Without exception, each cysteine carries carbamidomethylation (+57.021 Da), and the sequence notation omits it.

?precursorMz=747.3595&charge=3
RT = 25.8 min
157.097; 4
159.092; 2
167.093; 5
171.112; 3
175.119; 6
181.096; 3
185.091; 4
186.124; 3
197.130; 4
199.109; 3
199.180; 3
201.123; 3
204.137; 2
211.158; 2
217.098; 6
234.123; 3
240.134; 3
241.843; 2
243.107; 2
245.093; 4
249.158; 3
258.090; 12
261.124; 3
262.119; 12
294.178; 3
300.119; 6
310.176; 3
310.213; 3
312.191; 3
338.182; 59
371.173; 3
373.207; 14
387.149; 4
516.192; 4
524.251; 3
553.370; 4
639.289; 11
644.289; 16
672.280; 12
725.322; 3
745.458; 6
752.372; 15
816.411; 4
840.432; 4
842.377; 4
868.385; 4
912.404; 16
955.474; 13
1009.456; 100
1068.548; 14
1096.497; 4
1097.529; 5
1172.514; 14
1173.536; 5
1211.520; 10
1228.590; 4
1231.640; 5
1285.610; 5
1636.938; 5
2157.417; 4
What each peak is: 175.12 = y1 +R; 338.18 = y2 +Y; 639.29 = y4 +WD; 752.37 = y5 +L; 912.40 = y6 +C; 1009.46 = y7 +P; 1172.51 = y8 +Y; 1285.61 = y9 +I; 185.09 = b2 +PS; 300.12 = b3 +D; 387.15 = b4 +S; 516.19 = b5 +E; 644.29 = b6 +K; 371.17 = b7^2 +P; 842.38 = b8 +T; 955.47 = b9 +I; 1068.55 = b10 +I; 1231.64 = b11 +Y; 157.10 = a2; 171.11 = int(PT-CO); 181.10 = int(PT-H2O); 199.11 = int(PT); 258.09 = int(PC); 261.12 = int(YP); 294.18 = int(PTI-H2O); 312.19 = int(PTI); 672.28 = int(PCLWD); 159.09 = imm. W; 1173.54 = y8 isotope
Assignment: PSDSEKPTIIYPCLWDYR
ID confidence: very high
Mods: only the fixed ones; Molecular formula: C102H150N24O31S; Error: -2.4 ppm; Intensity explained: 72%; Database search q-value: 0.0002; Observed mass: 2239.057 Da; Stretches of unproven order: P1-S2, W15-D16

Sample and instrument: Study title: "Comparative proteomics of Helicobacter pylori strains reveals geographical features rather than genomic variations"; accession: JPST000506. Proteins were digested with trypsin.